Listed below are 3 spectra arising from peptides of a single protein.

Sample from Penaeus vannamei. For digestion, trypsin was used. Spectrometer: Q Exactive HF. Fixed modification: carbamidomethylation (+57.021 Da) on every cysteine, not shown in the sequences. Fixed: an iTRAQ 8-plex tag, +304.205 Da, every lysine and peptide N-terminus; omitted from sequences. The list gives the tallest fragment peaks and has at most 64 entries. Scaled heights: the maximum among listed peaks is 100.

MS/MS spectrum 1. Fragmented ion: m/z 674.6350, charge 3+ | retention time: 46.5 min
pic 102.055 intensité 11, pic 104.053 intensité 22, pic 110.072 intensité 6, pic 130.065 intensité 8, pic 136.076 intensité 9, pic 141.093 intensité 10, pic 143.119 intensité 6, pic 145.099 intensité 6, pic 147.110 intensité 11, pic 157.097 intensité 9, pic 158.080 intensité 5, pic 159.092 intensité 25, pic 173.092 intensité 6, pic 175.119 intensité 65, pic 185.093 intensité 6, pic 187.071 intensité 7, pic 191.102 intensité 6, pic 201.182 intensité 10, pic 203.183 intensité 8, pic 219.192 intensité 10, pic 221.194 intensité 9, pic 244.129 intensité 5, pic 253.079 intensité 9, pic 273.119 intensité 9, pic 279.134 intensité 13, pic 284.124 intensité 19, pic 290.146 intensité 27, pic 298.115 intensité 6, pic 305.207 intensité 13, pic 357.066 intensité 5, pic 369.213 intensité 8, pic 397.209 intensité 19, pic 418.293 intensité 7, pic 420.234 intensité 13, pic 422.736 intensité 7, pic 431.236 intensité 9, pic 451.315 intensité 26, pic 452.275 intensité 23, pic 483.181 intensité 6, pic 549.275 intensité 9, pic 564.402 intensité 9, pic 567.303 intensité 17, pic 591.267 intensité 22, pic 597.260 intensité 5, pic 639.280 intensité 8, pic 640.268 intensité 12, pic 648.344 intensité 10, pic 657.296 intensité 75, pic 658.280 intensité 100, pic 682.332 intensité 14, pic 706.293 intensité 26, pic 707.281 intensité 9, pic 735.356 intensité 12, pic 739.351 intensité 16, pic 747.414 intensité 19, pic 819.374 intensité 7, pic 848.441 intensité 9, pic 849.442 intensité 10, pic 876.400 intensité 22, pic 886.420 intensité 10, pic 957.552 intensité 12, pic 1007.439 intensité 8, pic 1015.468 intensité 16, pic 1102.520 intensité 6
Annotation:
mz,ion
175.119,y1 +R
431.236,y4 +ANA
591.267,y5 +C
706.293,y6 +D
819.374,y7 +L
876.400,y8 +G
1007.439,y9 +M
452.275,b1 +F
567.303,b2 +D
682.332,b3 +N(+0.98)
739.351,b4 +G
886.420,b5 +F
1015.468,b6 +E
102.055,Imm-E
104.053,Imm-M
Peptide: FDN(+0.98)GFEMGLDCANAR (0.99)

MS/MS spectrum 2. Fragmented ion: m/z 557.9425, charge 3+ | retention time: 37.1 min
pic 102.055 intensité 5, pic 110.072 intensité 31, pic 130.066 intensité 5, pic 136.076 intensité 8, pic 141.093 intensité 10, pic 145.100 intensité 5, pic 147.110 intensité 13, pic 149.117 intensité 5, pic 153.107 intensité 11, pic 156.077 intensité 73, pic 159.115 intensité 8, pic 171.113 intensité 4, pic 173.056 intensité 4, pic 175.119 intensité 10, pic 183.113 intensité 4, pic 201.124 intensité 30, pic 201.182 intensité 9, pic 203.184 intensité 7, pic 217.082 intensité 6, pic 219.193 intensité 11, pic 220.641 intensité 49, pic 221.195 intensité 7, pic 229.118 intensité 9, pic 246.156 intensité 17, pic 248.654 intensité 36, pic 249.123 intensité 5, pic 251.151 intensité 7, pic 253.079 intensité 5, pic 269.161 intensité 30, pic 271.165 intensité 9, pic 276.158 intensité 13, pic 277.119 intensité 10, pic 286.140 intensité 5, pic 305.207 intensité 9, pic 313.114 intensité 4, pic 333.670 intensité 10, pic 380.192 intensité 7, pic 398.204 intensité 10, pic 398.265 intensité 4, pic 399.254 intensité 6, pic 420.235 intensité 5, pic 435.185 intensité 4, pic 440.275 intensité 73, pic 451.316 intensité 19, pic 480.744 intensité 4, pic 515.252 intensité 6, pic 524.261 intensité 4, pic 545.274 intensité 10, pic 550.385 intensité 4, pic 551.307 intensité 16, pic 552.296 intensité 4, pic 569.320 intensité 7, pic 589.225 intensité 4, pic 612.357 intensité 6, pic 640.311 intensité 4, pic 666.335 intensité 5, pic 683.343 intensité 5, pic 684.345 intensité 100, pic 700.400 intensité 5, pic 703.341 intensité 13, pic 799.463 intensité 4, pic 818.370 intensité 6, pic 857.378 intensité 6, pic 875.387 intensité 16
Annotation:
mz,ion
156.077,y1 +H
269.161,y2 +L
398.204,y3 +E
545.274,y4 +F
703.341,y6 +GT
818.370,y7 +D
875.387,y8 +G
569.320,b2 +YT
684.345,b3 +D
251.151,y2-H2O
380.192,y3-H2O
857.378,y8-H2O
551.307,b2-H2O
666.335,b3-H2O
440.275,a1
171.113,int LG
173.056,int GD
201.124,int DL-CO
217.082,int TD
229.118,int DL
249.123,int TF
277.119,int FE
286.140,int DLG
435.185,int GTFE
102.055,Imm-E
110.072,Imm-H
136.076,Imm-Y
Peptide: YTDLGDGTFELH (0.99)

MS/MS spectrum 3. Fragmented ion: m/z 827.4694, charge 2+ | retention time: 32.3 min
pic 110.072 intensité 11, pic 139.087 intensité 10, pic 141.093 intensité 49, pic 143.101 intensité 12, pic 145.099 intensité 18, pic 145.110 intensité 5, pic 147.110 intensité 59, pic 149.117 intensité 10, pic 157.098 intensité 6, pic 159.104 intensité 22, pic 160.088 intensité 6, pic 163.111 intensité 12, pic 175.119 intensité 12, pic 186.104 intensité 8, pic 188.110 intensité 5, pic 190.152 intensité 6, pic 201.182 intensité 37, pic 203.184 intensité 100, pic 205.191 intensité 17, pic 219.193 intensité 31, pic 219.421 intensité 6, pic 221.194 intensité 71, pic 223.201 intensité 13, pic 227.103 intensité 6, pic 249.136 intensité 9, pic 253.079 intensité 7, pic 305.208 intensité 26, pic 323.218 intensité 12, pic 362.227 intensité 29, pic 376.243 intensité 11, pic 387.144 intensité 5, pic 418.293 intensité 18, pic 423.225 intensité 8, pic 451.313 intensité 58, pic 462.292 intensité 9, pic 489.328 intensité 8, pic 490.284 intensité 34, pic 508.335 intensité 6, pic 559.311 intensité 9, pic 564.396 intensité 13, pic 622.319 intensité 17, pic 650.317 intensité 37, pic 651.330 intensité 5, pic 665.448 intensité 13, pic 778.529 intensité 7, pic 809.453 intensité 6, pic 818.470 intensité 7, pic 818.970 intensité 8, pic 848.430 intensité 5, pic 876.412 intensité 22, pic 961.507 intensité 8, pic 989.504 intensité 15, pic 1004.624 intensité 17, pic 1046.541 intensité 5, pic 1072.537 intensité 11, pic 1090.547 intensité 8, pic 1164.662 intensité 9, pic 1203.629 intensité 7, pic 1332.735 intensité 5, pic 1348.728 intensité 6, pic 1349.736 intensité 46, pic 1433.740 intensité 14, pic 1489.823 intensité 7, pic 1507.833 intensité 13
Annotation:
mz,ion
451.313,y1 +K
564.396,y2 +L
665.448,y3 +T
778.529,y4 +I
1004.624,y6 +PE
1164.662,y7 +C
362.227,b1 +G
490.284,b2 +Q
650.317,b3 +C
876.412,b5 +PE
989.504,b6 +I
1090.547,b7 +T
1203.629,b8 +L
1072.537,b7-H2O
462.292,a2
622.319,a3
961.507,a6
818.470,p-H2O²⁺
818.970,p-NH3²⁺
Peptide: GQCPEITLK (0.99)

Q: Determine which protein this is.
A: Lipocalin/cytosolic fatty-acid binding domain-containing protein (C7M84_008704, A0A3R7QN91).

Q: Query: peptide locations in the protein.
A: GQCPEITLK (29-37), FDNGFEMGLDCANAR (55-69), YTDLGDGTFELH (70-81).

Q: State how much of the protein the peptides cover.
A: Coverage 19% (36/189 residues).